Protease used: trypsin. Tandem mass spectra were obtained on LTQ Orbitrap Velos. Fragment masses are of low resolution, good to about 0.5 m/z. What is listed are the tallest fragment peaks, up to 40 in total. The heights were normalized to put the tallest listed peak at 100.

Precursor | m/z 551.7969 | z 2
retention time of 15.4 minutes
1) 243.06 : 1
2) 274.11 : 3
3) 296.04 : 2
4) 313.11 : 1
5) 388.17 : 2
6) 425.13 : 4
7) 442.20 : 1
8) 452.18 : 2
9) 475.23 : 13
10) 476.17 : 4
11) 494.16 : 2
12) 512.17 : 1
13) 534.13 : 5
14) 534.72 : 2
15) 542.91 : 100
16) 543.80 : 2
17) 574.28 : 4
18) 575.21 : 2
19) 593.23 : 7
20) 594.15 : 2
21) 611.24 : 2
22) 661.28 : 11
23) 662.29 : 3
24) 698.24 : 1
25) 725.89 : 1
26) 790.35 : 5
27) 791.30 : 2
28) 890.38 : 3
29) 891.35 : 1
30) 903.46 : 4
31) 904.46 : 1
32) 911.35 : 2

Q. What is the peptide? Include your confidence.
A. QALESVSNVR
Assignment confidence: 99%
Next best: nothing close

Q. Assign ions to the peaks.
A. y2 +VR 274.11, y3 +N 388.17, y4 +S 475.23, y5 +V 574.28, y6 +S 661.28, y7 +E 790.35, y8 +L 903.46, b4-NH3 425.13, b6-NH3 611.24, b9-NH3 911.35, parent-H2O++ 542.91, y4 isotope 476.17, y5 isotope 575.21, y6 isotope 662.29, y7 isotope 791.30, y8 isotope 904.46

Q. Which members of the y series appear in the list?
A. y2, y3, y4, y5, y6, y7 and y8.

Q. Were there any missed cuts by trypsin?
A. Missed cleavages: none.